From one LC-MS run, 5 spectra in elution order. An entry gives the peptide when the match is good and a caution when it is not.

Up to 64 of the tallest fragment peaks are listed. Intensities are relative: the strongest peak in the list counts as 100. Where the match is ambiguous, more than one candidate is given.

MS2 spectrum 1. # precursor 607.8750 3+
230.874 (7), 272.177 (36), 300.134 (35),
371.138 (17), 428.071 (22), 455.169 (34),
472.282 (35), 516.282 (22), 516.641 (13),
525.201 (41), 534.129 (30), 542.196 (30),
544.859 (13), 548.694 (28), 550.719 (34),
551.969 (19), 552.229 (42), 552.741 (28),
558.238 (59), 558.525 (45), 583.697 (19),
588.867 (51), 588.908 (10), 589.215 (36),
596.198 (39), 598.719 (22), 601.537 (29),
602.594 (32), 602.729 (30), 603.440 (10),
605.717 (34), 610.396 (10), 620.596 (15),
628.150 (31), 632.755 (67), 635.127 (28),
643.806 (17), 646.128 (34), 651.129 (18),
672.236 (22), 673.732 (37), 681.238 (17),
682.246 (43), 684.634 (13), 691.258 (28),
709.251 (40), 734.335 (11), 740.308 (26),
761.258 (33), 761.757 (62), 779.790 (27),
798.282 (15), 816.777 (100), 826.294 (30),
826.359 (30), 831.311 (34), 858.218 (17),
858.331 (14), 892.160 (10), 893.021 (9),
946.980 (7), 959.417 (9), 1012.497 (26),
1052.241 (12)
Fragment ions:
816.78  y12-NH3++
588.87  y13+++
552.23  y9-H3PO4++
761.26  y11++
628.15  b9++
672.24  y10-H2O++
681.24  y10++
734.34  y6+
Sequences that fit: {"GDQC(cam)C(cam)Y(ph)SHS(ph)PPTPR": 0.25, "GDQC(cam)C(cam)Y(ph)SHSPPT(ph)PR": 0.20, "GDQC(cam)C(cam)YSHS(ph)PPT(ph)PR": 0.20, "GDQC(cam)C(cam)YS(ph)HSPPT(ph)PR": 0.10}
Positional isomers that this scan does not fully resolve.

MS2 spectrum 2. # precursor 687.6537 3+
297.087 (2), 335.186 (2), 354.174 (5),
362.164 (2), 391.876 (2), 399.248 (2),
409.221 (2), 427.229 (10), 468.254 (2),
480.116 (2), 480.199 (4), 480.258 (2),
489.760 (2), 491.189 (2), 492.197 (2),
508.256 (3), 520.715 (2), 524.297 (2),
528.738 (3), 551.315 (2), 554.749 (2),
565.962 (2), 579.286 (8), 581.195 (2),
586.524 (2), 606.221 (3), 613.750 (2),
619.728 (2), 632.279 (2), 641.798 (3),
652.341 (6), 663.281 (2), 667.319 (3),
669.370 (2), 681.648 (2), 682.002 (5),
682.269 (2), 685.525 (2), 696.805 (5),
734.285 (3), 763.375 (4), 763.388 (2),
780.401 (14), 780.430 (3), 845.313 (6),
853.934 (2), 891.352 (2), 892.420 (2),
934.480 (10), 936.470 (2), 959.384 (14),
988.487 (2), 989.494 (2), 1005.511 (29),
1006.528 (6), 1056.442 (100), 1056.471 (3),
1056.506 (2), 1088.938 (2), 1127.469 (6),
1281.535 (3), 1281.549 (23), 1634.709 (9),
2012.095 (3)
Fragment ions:
1056.44  y8+
1005.51  b10+
1281.55  y11+
959.38  y7+
780.40  b7+
427.23  b4+
934.48  b9+
1634.71  y14+
579.29  int(PQQPGA)
652.34  b6+
845.31  y6-NH3+
1127.47  y9+
354.17  int(QQP)
696.81  y12-NH3++
763.38  b7-NH3+
480.20  y7++
606.22  y4+
734.29  y5+
632.28  y11-H2O++
681.65  prec-H2O+++
491.19  y3+
409.22  b4-H2O+
988.49  b10-NH3+
Sequences that fit: {"IGQQPQQPGAPPQQDY(ph)TK": 0.99}

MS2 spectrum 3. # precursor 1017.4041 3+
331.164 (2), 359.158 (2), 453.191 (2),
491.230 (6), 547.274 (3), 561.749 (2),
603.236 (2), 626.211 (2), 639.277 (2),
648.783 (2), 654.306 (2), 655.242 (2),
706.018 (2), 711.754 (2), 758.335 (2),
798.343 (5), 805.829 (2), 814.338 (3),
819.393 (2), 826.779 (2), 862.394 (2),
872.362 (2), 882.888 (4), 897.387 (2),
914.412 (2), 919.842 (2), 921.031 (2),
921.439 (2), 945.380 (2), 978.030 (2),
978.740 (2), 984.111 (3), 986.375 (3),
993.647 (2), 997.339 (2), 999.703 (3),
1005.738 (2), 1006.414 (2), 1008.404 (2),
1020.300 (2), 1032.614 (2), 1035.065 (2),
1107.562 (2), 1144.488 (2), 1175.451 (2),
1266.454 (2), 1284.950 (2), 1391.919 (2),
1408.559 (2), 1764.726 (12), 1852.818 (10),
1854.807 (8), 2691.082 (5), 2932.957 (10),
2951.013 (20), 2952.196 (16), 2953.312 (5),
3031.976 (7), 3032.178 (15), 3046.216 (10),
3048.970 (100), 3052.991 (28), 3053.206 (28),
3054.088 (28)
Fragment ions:
491.23  y4+
798.34  y7+
814.34  b17++
805.83  b17-NH3++
919.84  y17++
Sequences that fit: {"ASHPTAESSSEQGASEADIDS(ph)DSGYC(cam)SPK": 0.45, "ASHPTAESSSEQGAS(ph)EADIDSDSGYC(cam)SPK": 0.05}
Positional isomers that this scan does not fully resolve.

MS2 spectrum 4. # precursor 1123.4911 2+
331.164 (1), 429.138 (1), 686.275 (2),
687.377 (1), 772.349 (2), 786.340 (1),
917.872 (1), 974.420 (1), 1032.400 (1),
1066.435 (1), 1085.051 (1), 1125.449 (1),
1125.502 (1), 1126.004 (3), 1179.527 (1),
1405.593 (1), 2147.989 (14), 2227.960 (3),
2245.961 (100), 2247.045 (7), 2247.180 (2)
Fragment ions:
2245.96  prec+
686.28  y6+
772.35  b8+
1032.40  y9+
429.14  y3+
687.38  y7-H3PO4+
331.16  y3-H3PO4+
Sequences that fit: {"GPLNSESSNQSLC(cam)SVGSLS(ph)DK": 0.90}

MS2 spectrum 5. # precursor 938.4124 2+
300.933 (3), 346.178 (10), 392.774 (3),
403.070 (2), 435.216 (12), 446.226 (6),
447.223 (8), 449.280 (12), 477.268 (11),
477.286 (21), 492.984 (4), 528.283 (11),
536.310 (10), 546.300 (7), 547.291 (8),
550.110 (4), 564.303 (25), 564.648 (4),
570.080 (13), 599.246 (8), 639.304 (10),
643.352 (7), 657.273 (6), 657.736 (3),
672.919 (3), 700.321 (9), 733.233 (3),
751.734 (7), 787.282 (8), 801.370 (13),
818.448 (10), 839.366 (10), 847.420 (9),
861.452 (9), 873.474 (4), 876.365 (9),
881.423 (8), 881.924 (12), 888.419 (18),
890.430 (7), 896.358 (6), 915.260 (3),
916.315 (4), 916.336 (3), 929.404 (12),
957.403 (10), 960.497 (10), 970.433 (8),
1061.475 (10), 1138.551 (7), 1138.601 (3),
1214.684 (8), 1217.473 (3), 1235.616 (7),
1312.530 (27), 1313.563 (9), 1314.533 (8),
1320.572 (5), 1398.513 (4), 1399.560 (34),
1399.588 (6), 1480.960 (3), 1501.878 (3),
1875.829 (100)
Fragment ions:
1875.83  prec+
1399.56  y12+
1312.53  y11+
564.30  b5+
929.40  prec-H2O++
477.27  b4+
346.18  b3-H2O+
536.31  a5+
960.50  b9+
847.42  b8+
599.25  y10-H2O++
787.28  y6+
546.30  b5-H2O+
643.35  b6-H2O+
916.34  y7+
Sequences that fit: {"VTYLSPDAIEDTES(ph)QK": 0.60, "VTYLSPDAIEDT(ph)ESQK": 0.30}
Positional isomers that this scan does not fully resolve.

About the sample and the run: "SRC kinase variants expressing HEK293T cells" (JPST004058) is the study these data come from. This one is from Homo sapiens. Recorded for this sample: strain: HEK293T; material: cell lysate; extract: TiO2 phosphopeptide enrichment. The sample was digested using trypsin.